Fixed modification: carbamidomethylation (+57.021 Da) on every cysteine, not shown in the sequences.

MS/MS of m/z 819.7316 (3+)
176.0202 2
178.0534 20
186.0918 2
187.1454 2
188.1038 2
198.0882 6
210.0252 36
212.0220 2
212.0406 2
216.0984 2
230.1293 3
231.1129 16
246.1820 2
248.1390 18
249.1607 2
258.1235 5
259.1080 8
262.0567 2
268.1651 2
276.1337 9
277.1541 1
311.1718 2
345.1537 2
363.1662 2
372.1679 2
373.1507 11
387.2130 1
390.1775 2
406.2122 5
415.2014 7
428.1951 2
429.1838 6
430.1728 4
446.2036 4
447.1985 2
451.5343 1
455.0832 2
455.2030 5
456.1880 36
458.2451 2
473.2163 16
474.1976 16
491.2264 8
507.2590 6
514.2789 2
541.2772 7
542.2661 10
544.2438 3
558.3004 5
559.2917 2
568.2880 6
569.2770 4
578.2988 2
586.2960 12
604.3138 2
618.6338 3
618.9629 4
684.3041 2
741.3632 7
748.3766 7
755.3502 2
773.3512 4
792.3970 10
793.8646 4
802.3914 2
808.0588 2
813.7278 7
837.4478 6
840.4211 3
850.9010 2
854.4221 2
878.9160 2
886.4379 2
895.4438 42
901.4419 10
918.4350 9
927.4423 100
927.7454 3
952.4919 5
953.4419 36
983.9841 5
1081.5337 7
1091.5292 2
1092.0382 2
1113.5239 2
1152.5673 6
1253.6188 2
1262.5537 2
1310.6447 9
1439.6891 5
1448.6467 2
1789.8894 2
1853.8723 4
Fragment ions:
246.18 → y2 +VK
406.21 → y3 +C
507.26 → y4 +T
578.30 → y5 +A
741.36 → y6 +Y
953.44 → y8 +PD
1081.53 → y9 +K
541.28 → y9^2+
1152.57 → y10 +A
1253.62 → y11 +T
1310.64 → y12 +G
1439.69 → y13 +E
793.86 → y14^2+ +M[+15.9949]
878.92 → y16^2+ +GL
1853.87 → y17 +P
927.44 → y17^2+
983.98 → y18^2+ +I
1091.53 → y20^2+ +NT
276.13 → b2 +QF
390.18 → b3 +N
491.23 → b4 +T
604.31 → b5 +I
1789.89 → y17-CH4SO
895.44 → y17-CH4SO^2+
918.44 → y17-H2O^2+
258.12 → b2-H2O
259.11 → b2-NH3
372.17 → b3-H2O
373.15 → b3-NH3
473.22 → b4-H2O
474.20 → b4-NH3
586.30 → b5-H2O
792.40 → b15-H2O^2+
248.14 → a2
813.73 → p-H2O^3+
188.10 → int. NT-CO
198.09 → int. NT-H2O
216.10 → int. NT
268.17 → int. IPG
345.15 → int. FNT-H2O
363.17 → int. FNT
415.20 → int. PGLM[+15.9949]
544.24 → int. PGLM[+15.9949]E
1092.04 → y20^2+ 13C
Suggested sequence: QFNTIPGLM[+15.9949]EGTAKPDYATCVK 0.99
Modified residues: oxidation on M9; Formula: C107H169N27O35S2; Monoisotopic mass: 2456.1716 Da; Share of listed intensity explained: 63%; Cleavages seen: 17 of 21; Neutral mass: 2456.173 Da; Residues the ladder does not order: Q1-F2, G7-L8, P15-D16, V21-K22

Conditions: Sample origin: Arabidopsis thaliana. Sample conditions: strain: Col-0; material: flower buds. Digestion was done with trypsin. The experiment used Q Exactive as its mass spectrometer.